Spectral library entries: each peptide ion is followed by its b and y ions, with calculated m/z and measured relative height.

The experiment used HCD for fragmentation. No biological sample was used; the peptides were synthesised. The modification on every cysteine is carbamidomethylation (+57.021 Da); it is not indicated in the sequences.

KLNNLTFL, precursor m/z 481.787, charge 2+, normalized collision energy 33
132.1019 999 "y1"
242.1863 214 "b2"
279.1703 871 "y2"
356.2292 128 "b3"
470.2722 414 "b4"
583.3562 371 "b5"
684.4039 642 "b6"
831.4723 271 "b7"

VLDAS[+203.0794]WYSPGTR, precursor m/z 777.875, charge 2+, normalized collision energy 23
213.1598 190 "b2"
328.1867 260 "b3"
399.2238 130 "b4"
430.2408 669 "y4"
517.2729 689 "y5"
680.3362 999 "y6"
866.4155 629 "y7"

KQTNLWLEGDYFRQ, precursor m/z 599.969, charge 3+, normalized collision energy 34
147.0764 360 "y1"
257.1608 30 "b2"
303.1775 150 "y2"
307.1583 50 "y4^2"
358.2085 20 "b3"
386.2110 120 "b6^2"
442.7531 20 "b7^2"
450.2459 390 "y3"
472.2514 100 "b4"
585.3355 689 "b5"
613.3093 559 "y4"
728.3362 180 "y5"
771.4148 490 "b6"
785.3577 999 "y6"
884.4988 120 "b7"
914.4003 869 "y7"
1027.4844 360 "y8"